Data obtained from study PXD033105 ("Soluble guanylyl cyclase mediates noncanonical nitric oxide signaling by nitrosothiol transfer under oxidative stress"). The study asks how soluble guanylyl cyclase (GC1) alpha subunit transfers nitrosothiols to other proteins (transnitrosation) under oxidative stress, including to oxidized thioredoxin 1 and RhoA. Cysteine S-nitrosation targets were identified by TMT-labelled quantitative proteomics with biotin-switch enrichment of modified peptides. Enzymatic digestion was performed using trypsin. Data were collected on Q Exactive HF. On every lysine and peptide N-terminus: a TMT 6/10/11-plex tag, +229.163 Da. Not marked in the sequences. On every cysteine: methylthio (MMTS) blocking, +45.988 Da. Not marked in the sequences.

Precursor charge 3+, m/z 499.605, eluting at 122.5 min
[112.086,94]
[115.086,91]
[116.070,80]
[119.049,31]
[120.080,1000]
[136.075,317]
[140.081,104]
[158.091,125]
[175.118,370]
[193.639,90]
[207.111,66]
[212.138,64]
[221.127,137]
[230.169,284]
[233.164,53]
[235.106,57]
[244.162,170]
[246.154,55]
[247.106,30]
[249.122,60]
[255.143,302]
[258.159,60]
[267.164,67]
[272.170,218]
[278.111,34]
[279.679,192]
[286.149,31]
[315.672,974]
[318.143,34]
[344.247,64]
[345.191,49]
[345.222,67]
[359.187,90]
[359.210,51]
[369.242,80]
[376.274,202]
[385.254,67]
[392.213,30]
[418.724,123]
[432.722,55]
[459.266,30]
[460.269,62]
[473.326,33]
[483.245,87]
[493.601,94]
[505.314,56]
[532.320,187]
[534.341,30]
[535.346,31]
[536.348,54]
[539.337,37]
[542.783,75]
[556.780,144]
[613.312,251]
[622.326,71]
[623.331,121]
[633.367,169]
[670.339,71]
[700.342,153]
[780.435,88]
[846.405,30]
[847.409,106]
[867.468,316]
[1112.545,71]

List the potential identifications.
REDSFTFIPR - 0.99

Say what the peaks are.
120.080 is imm F | 315.672 is b(3)^2+ | 175.118 is y(1) | 867.468 is y(7) | 255.143 is y(2)-NH3 | 230.169 is cleaved tag | 613.312 is b(3)-NH3 | 272.170 is y(2) | 532.320 is y(4) | 633.367 is y(5) | 700.342 is b(4)-NH3 | 556.780 is b(7)^2+ | 221.127 is FT-CO internal | 158.091 is y(1)-NH3 | 847.409 is b(5)-NH3 | 493.601 is precursor-H2O^3+ | 112.086 is imm R-NH3 | 193.639 is b(1)^2+ | 359.187 is b(4)^2+ | 780.435 is y(6) | 483.245 is b(6)^2+ | 1112.545 is b(7) | 385.254 is y(3) | 207.111 is SF-CO internal | 258.159 is b(2)^2+ | 249.122 is FT internal | 235.106 is SF internal | 432.722 is b(5)^2+